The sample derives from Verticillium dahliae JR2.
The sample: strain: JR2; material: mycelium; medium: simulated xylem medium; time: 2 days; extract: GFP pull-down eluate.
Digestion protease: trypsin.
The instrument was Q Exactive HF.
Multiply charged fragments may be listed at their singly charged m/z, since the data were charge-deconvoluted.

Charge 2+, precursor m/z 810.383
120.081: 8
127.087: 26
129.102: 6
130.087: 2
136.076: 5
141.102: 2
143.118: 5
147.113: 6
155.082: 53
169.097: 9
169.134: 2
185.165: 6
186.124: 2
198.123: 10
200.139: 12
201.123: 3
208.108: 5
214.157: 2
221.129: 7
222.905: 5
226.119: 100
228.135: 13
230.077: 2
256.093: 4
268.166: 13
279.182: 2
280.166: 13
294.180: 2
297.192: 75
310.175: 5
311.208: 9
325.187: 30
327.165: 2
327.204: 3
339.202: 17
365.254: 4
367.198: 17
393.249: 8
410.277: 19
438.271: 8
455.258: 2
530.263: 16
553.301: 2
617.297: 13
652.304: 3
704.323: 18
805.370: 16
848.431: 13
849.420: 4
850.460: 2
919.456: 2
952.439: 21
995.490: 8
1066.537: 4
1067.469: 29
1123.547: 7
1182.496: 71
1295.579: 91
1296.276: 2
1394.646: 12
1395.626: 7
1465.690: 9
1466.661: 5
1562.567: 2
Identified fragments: y1 +K (147.113), y2 +Y (310.175), y3 +G (367.198), y4 +Y (530.263), y5 +S (617.297), y6 +S (704.323), y7 +T (805.370), y8 +F (952.439), y9 +D (1067.469), y10 +D (1182.496), y11 +L (1295.579), y12 +V (1394.646), y13 +A (1465.690), b2 +GP (155.082), b3 +A (226.119), b4 +V (325.187), b5 +L (438.271), b6 +D (553.301), y1-H2O (129.102), y1-NH3 (130.087), b3-H2O (208.108), a2 (127.087), a3 (198.123), a4 (297.192), a5 (410.277), PA-CO internal (141.102), PA internal (169.097), PAV internal (268.166), immonium F (120.081), immonium Y (136.076)
Likeliest peptide: GPAVLDDFTSSYGYK (99%)
Mods: none
Elemental formula: C74H106N16O25
Theoretical neutral mass: 1618.7515 Da
Cleavages seen: 13 of 14
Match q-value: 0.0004
Organism: Verticillium dahliae
Measured neutral mass: 1618.751 Da